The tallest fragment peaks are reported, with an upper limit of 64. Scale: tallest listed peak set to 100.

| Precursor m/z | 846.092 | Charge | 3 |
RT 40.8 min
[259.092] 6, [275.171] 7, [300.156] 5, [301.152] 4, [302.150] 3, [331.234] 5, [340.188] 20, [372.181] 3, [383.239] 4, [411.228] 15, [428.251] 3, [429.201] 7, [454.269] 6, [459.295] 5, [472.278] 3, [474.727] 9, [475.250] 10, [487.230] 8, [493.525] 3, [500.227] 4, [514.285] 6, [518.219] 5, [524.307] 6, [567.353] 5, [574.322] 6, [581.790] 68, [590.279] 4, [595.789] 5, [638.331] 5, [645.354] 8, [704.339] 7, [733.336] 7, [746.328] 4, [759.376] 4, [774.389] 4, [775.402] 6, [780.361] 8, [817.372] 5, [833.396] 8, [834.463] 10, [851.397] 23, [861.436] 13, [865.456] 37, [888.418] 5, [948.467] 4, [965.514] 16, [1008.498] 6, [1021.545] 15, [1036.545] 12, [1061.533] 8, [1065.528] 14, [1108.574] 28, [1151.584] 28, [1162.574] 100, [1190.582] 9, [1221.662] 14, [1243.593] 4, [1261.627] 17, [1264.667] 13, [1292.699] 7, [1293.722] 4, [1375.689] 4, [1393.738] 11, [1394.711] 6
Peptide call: FGMTTELAPIEALPGFSEAVAEGAK, 0.99
Modified residues: none | Calculated monoisotopic mass: 2535.2567 Da | Backbone bonds with an ion: 15 of 24 | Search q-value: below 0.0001 | Protein match: Trigger factor (MXAN_6153, Q1CZ89) | Position in protein: 142-166 | Taxon: Myxococcus xanthus | Measured neutral mass: 2535.254 Da
Interpreted peaks: y12 = 1162.574; y12²⁺ = 581.790; b8 = 851.397; internal PIE = 340.188; b12 = 1261.627; y11 = 1065.528; y9 = 861.436; y5 = 475.250; b11 = 1190.582; b8-H2O = 833.396; b10 = 1061.533; y7 = 645.354; b7 = 780.361; y3 = 275.171; internal PIEAL = 524.307; y6 = 574.322; y10 = 1008.498; y13²⁺ = 638.331; b9 = 948.467; y8 = 774.389; b12-H2O = 1243.593; internal PGF = 302.150
Likely interfering peptide: GLEELDAMDFLQLAK, 2+, precursor 846.93. Ions: b3 = 300.156; y3 = 331.234; b4 = 429.201; y4 = 459.295; y8 = 965.514; y9 = 1036.545; y11 = 1264.667

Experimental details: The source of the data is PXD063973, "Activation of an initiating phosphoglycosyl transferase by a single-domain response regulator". Sample: Myxococcus xanthus DK 1622. Sample details: strain: DK1622 background; material: cells. Enzymatic digestion was performed using trypsin. The fragmentation method was HCD, and the measurements were made on Orbitrap Exploris 480.